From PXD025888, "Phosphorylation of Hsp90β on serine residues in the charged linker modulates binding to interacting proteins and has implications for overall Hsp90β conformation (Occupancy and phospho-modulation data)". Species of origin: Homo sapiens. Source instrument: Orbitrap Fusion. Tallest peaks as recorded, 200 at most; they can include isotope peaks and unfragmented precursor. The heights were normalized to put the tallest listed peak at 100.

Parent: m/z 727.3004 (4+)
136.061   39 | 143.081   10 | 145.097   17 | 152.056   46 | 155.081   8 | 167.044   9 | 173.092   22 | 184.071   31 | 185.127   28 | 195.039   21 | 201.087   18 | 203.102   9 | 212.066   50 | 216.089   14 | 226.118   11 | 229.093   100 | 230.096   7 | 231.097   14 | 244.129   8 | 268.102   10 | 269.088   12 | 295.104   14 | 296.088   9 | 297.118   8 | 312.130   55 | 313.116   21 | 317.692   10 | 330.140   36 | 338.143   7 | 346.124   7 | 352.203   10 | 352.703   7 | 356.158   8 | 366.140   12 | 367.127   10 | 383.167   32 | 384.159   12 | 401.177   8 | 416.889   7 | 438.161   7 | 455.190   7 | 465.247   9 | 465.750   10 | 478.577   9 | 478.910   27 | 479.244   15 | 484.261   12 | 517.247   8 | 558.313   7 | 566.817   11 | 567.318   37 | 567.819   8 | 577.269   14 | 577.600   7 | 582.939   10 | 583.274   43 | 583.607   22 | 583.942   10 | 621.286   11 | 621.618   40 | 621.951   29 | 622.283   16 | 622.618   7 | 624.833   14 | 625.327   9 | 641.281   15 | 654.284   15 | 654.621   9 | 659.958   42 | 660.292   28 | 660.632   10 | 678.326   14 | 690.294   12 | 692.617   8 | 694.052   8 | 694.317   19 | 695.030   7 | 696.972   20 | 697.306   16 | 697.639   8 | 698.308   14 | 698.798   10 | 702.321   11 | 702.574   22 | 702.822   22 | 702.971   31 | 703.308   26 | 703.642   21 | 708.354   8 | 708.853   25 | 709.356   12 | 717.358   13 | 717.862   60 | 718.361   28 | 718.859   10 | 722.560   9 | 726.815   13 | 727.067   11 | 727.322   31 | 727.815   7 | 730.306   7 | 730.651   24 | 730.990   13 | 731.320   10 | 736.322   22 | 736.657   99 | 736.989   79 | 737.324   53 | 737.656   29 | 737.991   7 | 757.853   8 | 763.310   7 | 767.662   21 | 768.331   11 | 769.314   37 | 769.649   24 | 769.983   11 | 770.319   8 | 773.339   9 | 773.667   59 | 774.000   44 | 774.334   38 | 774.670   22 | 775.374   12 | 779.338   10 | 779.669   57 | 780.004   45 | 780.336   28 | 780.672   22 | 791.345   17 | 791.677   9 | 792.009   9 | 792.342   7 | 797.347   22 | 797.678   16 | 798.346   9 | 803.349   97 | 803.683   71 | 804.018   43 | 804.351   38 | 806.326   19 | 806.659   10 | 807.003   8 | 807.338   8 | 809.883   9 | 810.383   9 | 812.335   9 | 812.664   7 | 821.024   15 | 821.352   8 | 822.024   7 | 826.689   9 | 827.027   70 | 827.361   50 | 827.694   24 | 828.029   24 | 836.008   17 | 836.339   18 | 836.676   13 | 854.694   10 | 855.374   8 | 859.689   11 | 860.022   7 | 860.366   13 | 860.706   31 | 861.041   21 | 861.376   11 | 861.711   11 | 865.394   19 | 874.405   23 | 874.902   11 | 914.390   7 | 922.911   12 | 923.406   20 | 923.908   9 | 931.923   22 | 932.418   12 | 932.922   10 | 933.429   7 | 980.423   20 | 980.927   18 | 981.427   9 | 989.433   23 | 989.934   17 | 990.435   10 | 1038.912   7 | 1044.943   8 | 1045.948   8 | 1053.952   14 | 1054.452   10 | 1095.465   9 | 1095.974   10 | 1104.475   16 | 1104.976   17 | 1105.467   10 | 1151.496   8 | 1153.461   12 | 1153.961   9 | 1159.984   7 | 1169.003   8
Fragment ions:
185.127	y1
484.261	y10²⁺
567.318	y11²⁺
624.833	y12²⁺
416.889	y12³⁺
717.862	y14²⁺
478.910	y14³⁺
775.374	y15²⁺
517.247	y15³⁺
923.406	y17²⁺
654.284	y18³⁺
692.617	y19³⁺
1153.461	y21²⁺
769.314	y21³⁺
812.335	y22³⁺
836.008	y23³⁺
859.689	y24³⁺
698.798	y26⁴⁺
229.093	b2
330.140	b3
401.177	b4
558.313	y11-H2O²⁺
708.853	y14-H2O²⁺
809.883	y16-H3PO4²⁺
874.405	y17-H3PO4²⁺
914.390	y17-H2O²⁺
931.923	y18-H3PO4²⁺
989.433	y19-H3PO4²⁺
1053.952	y20-H3PO4²⁺
1104.475	y21-H3PO4²⁺
1169.003	y22-H3PO4²⁺
212.066	b2-NH3
312.130	b3-H2O
313.116	b3-NH3
383.167	b4-H2O
455.190	b5-NH3
226.118	internal-TAA-H2O
244.129	internal-TAA
346.124	internal-TED
230.096	b2+i
479.244	y14³⁺+i
567.819	y11²⁺+i
625.327	y12²⁺+i
654.621	y18³⁺+i
709.356	y14-H2O²⁺+i
718.361	y14²⁺+i
718.859	y14²⁺+2i
769.649	y21³⁺+i
769.983	y21³⁺+2i
770.319	y21³⁺+3i
810.383	y16-H3PO4²⁺+i
812.664	y22³⁺+i
836.339	y23³⁺+i
836.676	y23³⁺+2i
860.022	y24³⁺+i
860.366	y24³⁺+2i
860.706	y24³⁺+3i
874.902	y17-H3PO4²⁺+i
923.908	y17²⁺+i
932.418	y18-H3PO4²⁺+i
932.922	y18-H3PO4²⁺+2i
933.429	y18-H3PO4²⁺+3i
989.934	y19-H3PO4²⁺+i
990.435	y19-H3PO4²⁺+2i
1054.452	y20-H3PO4²⁺+i
1104.976	y21-H3PO4²⁺+i
1105.467	y21-H3PO4²⁺+2i
1153.961	y21²⁺+i
Rank 1: NNTAAETEDDES(+79.97)DGEDR(+10.01)GGGTSGSLR(+10.01)R(+10.01)
Confidence in the match: near certain, 99%
PTMs: phosphorylation on S12, a heavy SILAC label on R17, a heavy SILAC label on R26 and a heavy SILAC label on R27 | Calculated mass: 2905.1738 Da | Error: -0.4 ppm | Intensity explained: 32% | Bond coverage: 15 of 26 | Protein match: Nipped-B-like protein (NIPBL, Q6KC79) | Protein positions: 2661-2687 | Organism: Homo sapiens | Residues the ladder does not order: T7-E8, E11-S12, G14-E15, G18-R26